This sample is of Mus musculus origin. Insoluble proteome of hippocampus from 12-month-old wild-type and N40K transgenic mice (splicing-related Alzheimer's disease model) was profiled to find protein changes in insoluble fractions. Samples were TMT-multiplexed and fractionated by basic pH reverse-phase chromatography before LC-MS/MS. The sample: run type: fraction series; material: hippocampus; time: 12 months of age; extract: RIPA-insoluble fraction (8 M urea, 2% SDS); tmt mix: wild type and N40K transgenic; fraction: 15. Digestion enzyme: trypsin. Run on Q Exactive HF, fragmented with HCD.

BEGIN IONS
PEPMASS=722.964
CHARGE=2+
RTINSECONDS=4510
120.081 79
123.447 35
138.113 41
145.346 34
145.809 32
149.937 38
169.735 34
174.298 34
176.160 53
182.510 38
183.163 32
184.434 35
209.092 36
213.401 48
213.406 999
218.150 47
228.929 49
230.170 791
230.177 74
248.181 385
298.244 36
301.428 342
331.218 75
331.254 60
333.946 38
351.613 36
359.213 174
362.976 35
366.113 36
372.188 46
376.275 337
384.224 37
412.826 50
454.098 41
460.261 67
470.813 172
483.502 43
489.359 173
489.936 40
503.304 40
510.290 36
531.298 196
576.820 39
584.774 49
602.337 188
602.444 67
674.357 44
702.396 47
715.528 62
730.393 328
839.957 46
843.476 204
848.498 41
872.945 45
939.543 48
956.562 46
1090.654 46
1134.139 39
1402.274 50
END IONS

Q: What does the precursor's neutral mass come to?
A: M = (m/z − 1.00728) × 2 = 1443.913 Da.

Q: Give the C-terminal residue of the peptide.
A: K, lysine.

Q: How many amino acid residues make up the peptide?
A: 9 residues in total.

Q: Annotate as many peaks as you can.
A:
230.17	cleaved tag
376.28	y1
730.39	b5
843.48	b6
531.30	b3
602.34	b4
359.21	b1
489.36	y2
331.22	a1
602.44	y3
460.26	b2
715.53	y4
939.54	b7-NH3
702.40	a5
372.19	int. TAAQ
956.56	b7
503.30	a3
384.22	int. AAQL

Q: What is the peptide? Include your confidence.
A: [TMT6plex]-Q[Deamidated]TAAQLILK[TMT6plex] [99%]

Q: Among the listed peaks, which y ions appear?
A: y1, y2, y3 and y4.

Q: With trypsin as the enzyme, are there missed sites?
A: It has none.

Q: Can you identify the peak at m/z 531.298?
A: The peak at m/z 531.298 is b3: the first 3 residues (QTA), charge 1+.